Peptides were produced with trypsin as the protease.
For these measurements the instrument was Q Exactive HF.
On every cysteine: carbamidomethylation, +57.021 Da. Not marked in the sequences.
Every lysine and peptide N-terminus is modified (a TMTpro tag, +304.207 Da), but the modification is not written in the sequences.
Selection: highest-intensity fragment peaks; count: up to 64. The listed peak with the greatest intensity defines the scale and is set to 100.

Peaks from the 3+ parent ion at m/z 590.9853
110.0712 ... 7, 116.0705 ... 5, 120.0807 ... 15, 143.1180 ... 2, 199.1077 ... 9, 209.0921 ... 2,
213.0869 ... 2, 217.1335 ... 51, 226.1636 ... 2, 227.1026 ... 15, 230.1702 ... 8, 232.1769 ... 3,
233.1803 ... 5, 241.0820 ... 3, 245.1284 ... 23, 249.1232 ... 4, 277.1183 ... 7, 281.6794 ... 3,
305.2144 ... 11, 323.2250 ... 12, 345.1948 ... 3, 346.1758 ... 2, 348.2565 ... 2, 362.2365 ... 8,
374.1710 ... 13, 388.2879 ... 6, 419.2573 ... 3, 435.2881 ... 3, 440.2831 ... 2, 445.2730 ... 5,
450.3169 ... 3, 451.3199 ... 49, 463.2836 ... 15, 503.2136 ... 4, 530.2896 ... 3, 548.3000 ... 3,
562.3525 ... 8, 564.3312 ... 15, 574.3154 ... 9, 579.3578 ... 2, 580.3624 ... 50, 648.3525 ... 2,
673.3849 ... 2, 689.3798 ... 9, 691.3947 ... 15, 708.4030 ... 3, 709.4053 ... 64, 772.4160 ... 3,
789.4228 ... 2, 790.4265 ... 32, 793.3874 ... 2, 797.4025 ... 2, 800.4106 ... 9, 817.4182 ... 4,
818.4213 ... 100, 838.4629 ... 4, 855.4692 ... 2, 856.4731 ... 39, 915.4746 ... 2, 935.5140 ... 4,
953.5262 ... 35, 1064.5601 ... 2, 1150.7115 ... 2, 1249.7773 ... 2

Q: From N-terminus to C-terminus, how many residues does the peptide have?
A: It has 10 residues.

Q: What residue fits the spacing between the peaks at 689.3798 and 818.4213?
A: The residue matching the gap of 129.0415 is glutamate (E), residue mass 129.0426.

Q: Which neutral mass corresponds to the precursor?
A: 1769.934 Da, i.e. (m/z − 1.00728) × 3.

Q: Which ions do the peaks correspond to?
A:
451.3199: y_1 +K
226.1636: y_1^2
580.3624: y_2 +E
709.4053: y_3 +E
856.4731: y_4 +F
953.5262: y_5 +P
362.2365: b_1 +G
463.2836: b_2 +T
689.3798: b_4 +EP
818.4213: b_5 +E
915.4746: b_6 +P
562.3525: y_2-18
281.6794: y_2-18^2
691.3947: y_3-18
838.4629: y_4-18
935.5140: y_5-18
1064.5601: y_6-18
445.2730: b_2-18
574.3154: b_3-18
800.4106: b_5-18
435.2881: a_2
564.3312: a_3
790.4265: a_5
199.1077: internal-EP-28
209.0921: internal-EP-18
217.1335: internal-PF-28
227.1026: internal-EP
245.1284: internal-PF
249.1232: internal-FE-28
277.1183: internal-FE
374.1710: internal-EPF
503.2136: internal-EPFE
120.0807: imm F
305.2144: cleaved tag

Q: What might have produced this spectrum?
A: {"GTEPEPFEEK": "99%"}

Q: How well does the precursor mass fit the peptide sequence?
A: The theoretical m/z is 590.9850, which gives an error of +0.4 ppm.

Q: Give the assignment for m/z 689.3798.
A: The peak at m/z 689.3798 is the ion b_4, which here means the first 4 residues (GTEP), charge 1+.